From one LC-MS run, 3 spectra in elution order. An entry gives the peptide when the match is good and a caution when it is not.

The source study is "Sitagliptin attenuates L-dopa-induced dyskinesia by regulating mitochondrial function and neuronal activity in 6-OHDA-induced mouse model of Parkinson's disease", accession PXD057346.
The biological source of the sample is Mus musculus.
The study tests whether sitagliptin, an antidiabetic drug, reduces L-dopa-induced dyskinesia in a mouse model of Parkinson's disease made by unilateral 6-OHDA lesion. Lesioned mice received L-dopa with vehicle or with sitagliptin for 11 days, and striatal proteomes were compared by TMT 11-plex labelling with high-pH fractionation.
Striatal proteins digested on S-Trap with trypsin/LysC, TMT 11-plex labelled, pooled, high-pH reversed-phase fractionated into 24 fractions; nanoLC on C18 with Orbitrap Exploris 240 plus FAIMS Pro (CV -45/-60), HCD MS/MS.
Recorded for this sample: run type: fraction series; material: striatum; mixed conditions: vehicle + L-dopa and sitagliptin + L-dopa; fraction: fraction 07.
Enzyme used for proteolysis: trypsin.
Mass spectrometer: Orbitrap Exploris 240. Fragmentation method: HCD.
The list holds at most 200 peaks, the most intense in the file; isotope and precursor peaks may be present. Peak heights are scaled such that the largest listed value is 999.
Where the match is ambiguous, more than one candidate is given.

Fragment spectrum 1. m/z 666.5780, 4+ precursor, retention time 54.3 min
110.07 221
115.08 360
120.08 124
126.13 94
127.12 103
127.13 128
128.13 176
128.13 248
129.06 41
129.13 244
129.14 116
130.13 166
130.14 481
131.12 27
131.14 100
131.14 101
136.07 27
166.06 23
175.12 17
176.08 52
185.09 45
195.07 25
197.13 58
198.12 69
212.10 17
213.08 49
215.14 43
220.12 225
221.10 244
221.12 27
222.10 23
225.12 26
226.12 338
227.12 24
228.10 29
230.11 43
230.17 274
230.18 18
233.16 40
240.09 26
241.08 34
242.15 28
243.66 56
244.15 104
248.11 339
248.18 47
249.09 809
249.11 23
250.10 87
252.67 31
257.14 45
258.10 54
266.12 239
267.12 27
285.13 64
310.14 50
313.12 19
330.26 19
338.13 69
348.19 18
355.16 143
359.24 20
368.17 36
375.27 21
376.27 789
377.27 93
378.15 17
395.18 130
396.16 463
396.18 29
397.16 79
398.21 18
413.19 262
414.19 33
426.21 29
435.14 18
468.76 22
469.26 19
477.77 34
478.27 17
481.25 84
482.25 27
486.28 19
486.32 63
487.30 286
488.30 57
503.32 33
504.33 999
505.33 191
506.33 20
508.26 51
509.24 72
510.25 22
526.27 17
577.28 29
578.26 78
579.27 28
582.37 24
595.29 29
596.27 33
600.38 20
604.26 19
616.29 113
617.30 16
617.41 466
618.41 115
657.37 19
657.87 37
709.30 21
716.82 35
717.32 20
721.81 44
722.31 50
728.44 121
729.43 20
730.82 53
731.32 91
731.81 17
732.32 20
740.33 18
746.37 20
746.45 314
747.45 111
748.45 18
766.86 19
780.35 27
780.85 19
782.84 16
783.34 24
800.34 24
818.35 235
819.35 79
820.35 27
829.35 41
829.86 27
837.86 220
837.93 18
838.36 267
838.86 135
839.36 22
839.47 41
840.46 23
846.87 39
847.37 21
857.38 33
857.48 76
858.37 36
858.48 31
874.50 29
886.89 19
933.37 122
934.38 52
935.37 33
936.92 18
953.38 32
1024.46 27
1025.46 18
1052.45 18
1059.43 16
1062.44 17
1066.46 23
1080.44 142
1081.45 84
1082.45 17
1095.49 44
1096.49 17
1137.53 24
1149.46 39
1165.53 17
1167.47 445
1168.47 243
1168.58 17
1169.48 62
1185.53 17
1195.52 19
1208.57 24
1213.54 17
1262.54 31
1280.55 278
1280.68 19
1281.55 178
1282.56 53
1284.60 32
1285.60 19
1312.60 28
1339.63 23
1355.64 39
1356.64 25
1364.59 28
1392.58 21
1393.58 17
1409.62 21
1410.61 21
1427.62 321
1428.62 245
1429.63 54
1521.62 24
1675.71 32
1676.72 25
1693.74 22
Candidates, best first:
1. QHFISFDSDRSGTVDPQELQK(tmt) (prob. 0.90)
Calculated mass: 2662.3190 Da
Peak identities: {"110.07": "Imm-H", "120.08": "Imm-F", "126.13": "reporter ion", "127.12": "reporter ion", "127.13": "reporter ion", "128.13": "reporter ion", "128.13": "reporter ion", "129.13": "reporter ion", "129.14": "reporter ion", "130.13": "reporter ion", "130.14": "reporter ion", "131.14": "reporter ion", "131.14": "reporter ion", "185.09": "int(DP-CO)", "198.12": "int(PQ-CO)", "213.08": "int(DP)", "226.12": "int(PQ)", "227.12": "int(PQ) M+1", "230.11": "int(QE-CO)", "230.17": "cleaved tag", "240.09": "int(QE-H2O)", "242.15": "int(LQ)", "244.15": "y2-NH3^2", "248.11": "b2-H2O", "249.09": "b2-NH3", "249.11": "b2-H2O M+1", "250.10": "b2-NH3 M+1", "252.67": "y2^2", "257.14": "int(HF-CO)", "258.10": "int(QE)", "266.12": "b2", "267.12": "b2 M+1", "285.13": "int(HF)", "348.19": "int(FIS)", "355.16": "int(PQE)", "359.24": "y1-NH3", "376.27": "y1", "377.27": "y1 M+1", "395.18": "b3-H2O", "396.16": "b3-NH3", "396.18": "b3-H2O M+1", "397.16": "b3-NH3 M+1", "398.21": "int(HFI)", "413.19": "b3", "414.19": "b3 M+1", "477.77": "y6-NH3^2", "478.27": "y6-NH3^2 M+1", "486.28": "y6^2", "486.32": "y2-H2O", "487.30": "y2-NH3", "488.30": "y2-NH3 M+1", "504.33": "y2", "505.33": "y2 M+1", "506.33": "y2 M+2", "508.26": "b4-H2O", "509.24": "b4-NH3", "510.25": "b4-NH3 M+1", "526.27": "b4", "595.29": "b5-H2O", "596.27": "b5-NH3", "600.38": "y3-NH3", "617.41": "y3", "618.41": "y3 M+1", "728.44": "y4-H2O", "729.43": "y4-NH3", "730.82": "b13-H2O^2", "731.32": "b13-NH3^2", "731.81": "b13-NH3^2 M+1", "732.32": "b13-NH3^2 M+2", "746.45": "y4", "747.45": "y4 M+1", "748.45": "y4 M+2", "780.35": "b14-H2O^2", "780.85": "b14-H2O^2 M+1", "837.86": "b15-H2O^2", "838.36": "b15-NH3^2", "838.86": "b15-NH3^2 M+1", "839.36": "b15-NH3^2 M+2", "846.87": "b15^2", "847.37": "b15^2 M+1", "857.38": "b7-H2O", "857.48": "y5-NH3", "858.37": "b7-NH3", "858.48": "y5-NH3 M+1", "874.50": "y5", "886.89": "b16-NH3^2", "1059.43": "b9-H2O", "1675.71": "b15-NH3", "1676.72": "b15-NH3 M+1"}

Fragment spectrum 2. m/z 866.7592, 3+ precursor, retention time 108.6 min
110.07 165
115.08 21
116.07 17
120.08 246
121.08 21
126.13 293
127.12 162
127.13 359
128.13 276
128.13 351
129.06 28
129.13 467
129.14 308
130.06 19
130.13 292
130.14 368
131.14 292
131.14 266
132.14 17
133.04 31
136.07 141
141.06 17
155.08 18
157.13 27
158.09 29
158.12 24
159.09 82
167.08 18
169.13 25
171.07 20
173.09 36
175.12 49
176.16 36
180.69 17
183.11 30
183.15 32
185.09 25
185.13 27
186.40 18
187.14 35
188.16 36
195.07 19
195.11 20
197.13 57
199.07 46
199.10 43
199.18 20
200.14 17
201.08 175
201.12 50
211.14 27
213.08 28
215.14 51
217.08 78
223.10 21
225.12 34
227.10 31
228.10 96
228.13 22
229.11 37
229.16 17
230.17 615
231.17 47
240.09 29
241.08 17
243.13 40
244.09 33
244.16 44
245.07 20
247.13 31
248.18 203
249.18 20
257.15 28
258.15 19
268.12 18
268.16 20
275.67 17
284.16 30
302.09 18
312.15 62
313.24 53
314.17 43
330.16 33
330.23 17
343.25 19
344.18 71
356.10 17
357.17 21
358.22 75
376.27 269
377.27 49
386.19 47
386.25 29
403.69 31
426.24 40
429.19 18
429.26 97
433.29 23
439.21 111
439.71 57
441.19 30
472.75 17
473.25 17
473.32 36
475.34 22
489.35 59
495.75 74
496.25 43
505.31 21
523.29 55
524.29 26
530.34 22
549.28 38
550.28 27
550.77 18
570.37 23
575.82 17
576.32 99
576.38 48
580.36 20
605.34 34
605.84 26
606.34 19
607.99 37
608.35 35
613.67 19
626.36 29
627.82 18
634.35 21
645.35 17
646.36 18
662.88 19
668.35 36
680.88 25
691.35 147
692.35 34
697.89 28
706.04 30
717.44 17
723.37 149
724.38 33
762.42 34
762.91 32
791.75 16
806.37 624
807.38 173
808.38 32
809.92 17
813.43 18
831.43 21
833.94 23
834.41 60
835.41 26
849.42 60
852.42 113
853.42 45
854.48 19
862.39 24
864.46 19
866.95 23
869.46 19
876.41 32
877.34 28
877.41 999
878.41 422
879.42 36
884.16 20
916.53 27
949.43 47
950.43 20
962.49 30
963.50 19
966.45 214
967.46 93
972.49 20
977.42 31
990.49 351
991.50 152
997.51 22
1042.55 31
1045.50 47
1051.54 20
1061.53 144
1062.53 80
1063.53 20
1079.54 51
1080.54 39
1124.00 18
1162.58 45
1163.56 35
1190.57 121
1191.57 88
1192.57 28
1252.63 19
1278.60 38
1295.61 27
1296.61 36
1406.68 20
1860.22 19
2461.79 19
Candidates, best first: unidentified

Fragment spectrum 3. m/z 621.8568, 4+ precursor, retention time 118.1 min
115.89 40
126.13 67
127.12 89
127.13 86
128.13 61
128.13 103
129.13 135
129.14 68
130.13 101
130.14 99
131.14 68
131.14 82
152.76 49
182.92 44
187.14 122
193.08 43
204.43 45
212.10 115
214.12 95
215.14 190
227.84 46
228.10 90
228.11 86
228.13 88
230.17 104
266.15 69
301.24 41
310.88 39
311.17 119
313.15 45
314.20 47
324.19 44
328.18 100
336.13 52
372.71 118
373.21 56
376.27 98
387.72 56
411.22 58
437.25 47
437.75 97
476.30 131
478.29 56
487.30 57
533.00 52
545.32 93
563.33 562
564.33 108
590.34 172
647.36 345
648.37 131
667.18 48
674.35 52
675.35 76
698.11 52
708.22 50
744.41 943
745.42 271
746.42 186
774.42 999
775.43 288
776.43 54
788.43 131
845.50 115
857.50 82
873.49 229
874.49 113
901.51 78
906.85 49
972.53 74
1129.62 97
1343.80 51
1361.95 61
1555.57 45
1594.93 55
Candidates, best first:
1. (tmt)-VFSPNVVNLTLVDLPGMT(-h2o)K(tmt) (prob. 0.85)
2. something else (prob. 0.15)
Calculated mass: 2483.4227 Da
Peak identities: {"126.13": "reporter ion", "127.12": "reporter ion", "127.13": "reporter ion", "128.13": "reporter ion", "128.13": "reporter ion", "129.13": "reporter ion", "129.14": "reporter ion", "130.13": "reporter ion", "130.14": "reporter ion", "131.14": "reporter ion", "131.14": "reporter ion", "187.14": "int(LT-CO)", "212.10": "int(PN)", "214.12": "int(NV)", "215.14": "int(LT)", "228.13": "int(NL)", "230.17": "cleaved tag", "301.24": "a1", "311.17": "int(PNV)", "314.20": "int(TLV)", "324.19": "y4^2", "328.18": "int(LVD)", "372.71": "y5^2", "373.21": "y5^2 M+1", "376.27": "y1", "476.30": "b2", "545.32": "b3-H2O", "563.33": "b3", "564.33": "b3 M+1", "590.34": "y3", "647.36": "y4", "648.37": "y4 M+1", "744.41": "y5", "745.42": "y5 M+1", "746.42": "y5 M+2", "774.42": "b5", "775.43": "b5 M+1", "776.43": "b5 M+2", "845.50": "a6", "857.50": "y6", "873.49": "b6", "874.49": "b6 M+1", "972.53": "y7"}